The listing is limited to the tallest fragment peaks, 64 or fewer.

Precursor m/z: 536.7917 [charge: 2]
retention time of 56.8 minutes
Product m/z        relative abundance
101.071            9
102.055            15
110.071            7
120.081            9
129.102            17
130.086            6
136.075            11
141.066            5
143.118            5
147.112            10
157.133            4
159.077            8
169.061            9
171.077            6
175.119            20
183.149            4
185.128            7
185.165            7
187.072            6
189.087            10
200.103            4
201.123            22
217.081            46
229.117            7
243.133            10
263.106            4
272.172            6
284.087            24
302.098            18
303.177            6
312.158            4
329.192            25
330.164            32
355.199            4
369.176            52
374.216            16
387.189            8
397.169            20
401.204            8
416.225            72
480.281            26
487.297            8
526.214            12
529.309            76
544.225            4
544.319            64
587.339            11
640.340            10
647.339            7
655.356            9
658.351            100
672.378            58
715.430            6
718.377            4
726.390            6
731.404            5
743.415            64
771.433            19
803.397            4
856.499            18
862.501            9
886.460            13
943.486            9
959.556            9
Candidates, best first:
- TDLAQGLAQR (prob. 99%)
PTMs: none; Chemical formula: C44H77N15O16; Monoisotopic mass: 1071.5673 Da; Share of listed intensity explained: 34%; Bonds covered: 8 of 9; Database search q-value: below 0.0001
Annotated peaks: y(1) = 175.12, y(2) = 303.18, y(3) = 374.22, y(4) = 487.30, y(5) = 544.32, y(6) = 672.38, y(7) = 743.42, y(8) = 856.50, b(2) = 217.08, b(3) = 330.16, b(4) = 401.20, y(6)-NH3 = 655.36, y(7)-NH3 = 726.39, b(3)-H2O = 312.16, a(2) = 189.09, immonium Q = 101.07
Probable co-eluting peptide: EGDIEISGPR, charge 2, m/z 536.77; its peaks: b(2) = 187.07, y(2) = 272.17, b(3) = 302.10, y(3) = 329.19, y(4) = 416.23, y(5) = 529.31, b(5) = 544.23, y(6) = 658.35, y(7) = 771.43, y(8) = 886.46, y(9) = 943.49

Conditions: Digestion was done with trypsin. How were the spectra acquired? On Orbitrap Exploris 480, using HCD.